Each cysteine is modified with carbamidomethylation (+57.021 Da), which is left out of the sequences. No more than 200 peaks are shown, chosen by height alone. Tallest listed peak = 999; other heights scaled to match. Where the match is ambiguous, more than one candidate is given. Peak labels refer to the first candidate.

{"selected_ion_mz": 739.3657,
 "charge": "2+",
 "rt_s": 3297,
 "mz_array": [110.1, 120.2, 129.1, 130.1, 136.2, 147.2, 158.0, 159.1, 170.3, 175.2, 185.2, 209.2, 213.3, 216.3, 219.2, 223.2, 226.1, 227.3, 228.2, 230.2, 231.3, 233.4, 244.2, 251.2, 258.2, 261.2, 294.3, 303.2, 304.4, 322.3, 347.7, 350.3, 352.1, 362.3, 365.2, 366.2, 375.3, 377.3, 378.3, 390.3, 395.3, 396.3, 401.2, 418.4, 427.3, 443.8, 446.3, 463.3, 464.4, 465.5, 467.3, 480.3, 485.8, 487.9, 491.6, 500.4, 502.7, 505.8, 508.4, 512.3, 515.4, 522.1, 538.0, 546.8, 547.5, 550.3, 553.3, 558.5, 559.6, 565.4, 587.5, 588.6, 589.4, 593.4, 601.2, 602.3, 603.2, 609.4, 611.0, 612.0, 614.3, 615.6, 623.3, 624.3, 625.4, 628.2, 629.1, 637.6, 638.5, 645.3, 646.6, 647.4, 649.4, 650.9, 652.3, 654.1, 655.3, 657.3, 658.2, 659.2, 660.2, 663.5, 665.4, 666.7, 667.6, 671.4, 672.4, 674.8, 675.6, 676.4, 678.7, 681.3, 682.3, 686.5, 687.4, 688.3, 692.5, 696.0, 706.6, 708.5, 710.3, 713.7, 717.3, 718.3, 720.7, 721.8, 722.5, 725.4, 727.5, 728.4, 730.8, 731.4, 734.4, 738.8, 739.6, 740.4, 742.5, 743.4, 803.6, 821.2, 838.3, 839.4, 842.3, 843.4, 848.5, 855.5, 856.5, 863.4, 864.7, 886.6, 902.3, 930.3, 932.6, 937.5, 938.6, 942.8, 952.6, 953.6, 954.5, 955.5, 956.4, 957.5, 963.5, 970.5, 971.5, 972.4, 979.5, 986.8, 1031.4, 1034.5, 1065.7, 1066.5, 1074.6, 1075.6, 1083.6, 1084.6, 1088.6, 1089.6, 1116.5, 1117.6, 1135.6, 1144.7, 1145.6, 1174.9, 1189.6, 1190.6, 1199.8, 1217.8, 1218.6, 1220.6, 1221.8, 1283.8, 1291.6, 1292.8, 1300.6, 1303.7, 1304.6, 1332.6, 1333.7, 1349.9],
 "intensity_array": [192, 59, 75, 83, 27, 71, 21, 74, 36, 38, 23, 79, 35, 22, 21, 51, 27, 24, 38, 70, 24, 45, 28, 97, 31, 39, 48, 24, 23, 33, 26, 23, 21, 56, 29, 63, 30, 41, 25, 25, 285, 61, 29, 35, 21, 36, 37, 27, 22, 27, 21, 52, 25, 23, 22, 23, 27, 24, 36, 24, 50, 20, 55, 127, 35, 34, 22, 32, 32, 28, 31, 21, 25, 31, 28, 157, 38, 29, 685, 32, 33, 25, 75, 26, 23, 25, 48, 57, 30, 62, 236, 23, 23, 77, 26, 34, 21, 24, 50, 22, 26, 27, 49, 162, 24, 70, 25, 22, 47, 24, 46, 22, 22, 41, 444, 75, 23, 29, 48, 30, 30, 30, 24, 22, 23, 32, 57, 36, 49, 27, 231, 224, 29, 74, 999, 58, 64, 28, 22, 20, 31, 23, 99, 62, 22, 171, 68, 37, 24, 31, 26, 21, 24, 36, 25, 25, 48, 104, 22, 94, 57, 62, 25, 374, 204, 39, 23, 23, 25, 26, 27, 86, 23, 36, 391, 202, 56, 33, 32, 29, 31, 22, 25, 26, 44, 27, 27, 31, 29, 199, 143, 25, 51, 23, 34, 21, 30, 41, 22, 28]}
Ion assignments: none made
Candidate sequences: no reliable match
Observed mass: 1476.717 Da

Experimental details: Sample organism: Homo sapiens. Tissue lysed in T-PER, FASP tryptic digestion, high-pH reversed-phase tip fractionation into 6 fractions; nanoLC (C18, 78 min gradient) on Orbitrap Fusion, label-free DDA with HCD and ion-trap MS2. Protein cleavage by trypsin. The mass spectrometer used was Orbitrap Fusion, with HCD as the fragmentation method. Low-resolution MS/MS; allow 0.5 m/z on fragment masses.